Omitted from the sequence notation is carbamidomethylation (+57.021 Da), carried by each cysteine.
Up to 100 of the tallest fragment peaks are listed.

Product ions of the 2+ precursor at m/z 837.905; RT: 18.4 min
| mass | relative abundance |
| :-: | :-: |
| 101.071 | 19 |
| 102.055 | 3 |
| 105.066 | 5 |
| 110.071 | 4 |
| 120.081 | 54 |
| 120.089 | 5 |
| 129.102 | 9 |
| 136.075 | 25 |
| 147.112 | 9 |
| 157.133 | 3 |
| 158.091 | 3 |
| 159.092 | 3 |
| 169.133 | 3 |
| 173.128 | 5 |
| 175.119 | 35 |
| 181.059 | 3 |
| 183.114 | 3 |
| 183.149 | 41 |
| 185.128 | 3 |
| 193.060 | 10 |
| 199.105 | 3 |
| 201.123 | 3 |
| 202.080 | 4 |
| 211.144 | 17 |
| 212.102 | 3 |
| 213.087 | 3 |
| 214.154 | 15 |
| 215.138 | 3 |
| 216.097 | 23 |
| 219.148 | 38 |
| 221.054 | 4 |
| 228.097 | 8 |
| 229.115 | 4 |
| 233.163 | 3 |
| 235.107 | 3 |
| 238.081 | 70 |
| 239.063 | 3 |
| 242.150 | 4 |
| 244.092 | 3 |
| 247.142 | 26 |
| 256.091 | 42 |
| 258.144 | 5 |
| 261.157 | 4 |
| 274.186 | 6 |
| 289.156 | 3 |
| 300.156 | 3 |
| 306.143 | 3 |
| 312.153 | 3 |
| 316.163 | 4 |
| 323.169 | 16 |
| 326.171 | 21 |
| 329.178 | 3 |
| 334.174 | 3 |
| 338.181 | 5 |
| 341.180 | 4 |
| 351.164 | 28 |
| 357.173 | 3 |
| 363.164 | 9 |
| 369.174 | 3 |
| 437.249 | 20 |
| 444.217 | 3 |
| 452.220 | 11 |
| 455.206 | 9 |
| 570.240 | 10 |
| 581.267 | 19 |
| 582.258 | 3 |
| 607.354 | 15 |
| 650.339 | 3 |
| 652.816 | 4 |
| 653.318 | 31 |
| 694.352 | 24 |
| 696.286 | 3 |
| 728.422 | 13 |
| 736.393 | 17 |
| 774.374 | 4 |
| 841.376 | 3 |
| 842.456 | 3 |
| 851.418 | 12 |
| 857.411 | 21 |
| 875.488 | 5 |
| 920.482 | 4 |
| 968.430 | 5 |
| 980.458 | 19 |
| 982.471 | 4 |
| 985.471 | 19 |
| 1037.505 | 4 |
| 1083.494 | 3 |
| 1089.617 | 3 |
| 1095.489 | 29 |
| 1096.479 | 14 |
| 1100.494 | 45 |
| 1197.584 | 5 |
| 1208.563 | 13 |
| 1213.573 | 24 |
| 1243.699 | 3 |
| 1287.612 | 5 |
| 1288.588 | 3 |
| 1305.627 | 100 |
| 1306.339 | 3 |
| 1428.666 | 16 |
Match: VFSQLDQYLENYR
Confidence: 0.90
Alternative assignments: none
Intensity explained: 35%; Cleavages seen: 11 of 12; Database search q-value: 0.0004; Source protein: S5 DRBM domain-containing protein (DDB_G0293090, Q54CA5); Observed mass: 1673.795 Da; Order taken from the database: V1-F2
Peak labels:
- Imm-Q, 101.071
- Imm-E, 102.055
- Imm-F, 120.081
- Imm-Y, 136.075
- y(1)-NH3, 158.091
- y(1), 175.119
- a(2), 219.148
- b(2), 247.142
- b(3)-H2O, 316.163
- int SQL, 329.178
- b(3), 334.174
- y(2), 338.181
- int QLD, 357.173
- int FSQ, 363.164
- b(4)-H2O, 444.217
- y(3), 452.220
- y(4), 581.267
- y(5), 694.352
- y(6), 857.411
- y(7)-NH3, 968.430
- y(7), 985.471
- y(8), 1100.494
- y(9), 1213.573
- y(11), 1428.666

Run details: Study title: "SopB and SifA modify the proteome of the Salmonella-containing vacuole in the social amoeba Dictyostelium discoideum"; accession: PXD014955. The study's record names Dictyostelium discoideum and Salmonella enterica subsp. enterica serovar Typhimurium str. 14028S. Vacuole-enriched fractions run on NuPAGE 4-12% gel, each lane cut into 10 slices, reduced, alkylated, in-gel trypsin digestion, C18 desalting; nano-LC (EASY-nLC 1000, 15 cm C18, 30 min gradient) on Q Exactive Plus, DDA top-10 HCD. Sample details: fraction: gel slice 3. The sample was digested using trypsin. These are HCD spectra.